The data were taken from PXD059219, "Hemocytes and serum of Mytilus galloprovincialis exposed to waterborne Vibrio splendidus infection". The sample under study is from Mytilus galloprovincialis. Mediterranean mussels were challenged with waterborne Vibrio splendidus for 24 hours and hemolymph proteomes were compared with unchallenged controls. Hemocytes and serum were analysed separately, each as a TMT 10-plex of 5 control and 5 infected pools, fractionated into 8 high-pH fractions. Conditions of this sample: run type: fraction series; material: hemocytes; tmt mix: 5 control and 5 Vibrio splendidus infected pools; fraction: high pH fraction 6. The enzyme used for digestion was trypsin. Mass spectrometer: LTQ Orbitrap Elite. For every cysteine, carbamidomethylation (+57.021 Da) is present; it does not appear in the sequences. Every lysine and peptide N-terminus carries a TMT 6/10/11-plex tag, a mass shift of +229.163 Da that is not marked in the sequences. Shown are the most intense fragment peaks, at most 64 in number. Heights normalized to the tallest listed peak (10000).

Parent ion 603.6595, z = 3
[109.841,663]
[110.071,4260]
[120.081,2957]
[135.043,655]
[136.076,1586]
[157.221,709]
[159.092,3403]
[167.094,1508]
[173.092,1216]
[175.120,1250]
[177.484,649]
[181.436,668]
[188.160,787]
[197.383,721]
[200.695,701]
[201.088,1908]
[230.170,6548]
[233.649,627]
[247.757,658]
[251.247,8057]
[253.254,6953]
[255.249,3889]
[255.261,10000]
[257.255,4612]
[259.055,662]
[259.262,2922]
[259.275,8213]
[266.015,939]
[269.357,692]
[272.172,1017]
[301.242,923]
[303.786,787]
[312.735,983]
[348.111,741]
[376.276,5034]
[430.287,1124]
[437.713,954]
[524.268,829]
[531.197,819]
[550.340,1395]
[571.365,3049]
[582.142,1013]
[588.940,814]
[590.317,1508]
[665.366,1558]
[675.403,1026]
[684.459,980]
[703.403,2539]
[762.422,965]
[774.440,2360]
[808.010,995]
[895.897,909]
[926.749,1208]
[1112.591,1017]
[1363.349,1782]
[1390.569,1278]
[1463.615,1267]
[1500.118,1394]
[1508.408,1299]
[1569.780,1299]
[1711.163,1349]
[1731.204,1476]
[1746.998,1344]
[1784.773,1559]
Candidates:
#1 VTCLAWSPDSSK, high
Mods: only the fixed ones
Formula: C74[13C]8H131N17[15N]2O24S
Theoretical neutral mass: 1807.9544 Da
Intensity explained: 22%
Bonds covered: 8 of 11
Species: Mytilus galloprovincialis
Precursor neutral mass: 1807.957 Da
Order not shown by the fragments: V1-T2, W6-S7
Matched peaks: immonium W 159.092, cleaved tag 230.170, a1 301.242, y1 376.276, b2 430.287, y3 550.340, b3 590.317, y4 665.366, a4 675.403, b4 703.403, y5 762.422, b5 774.440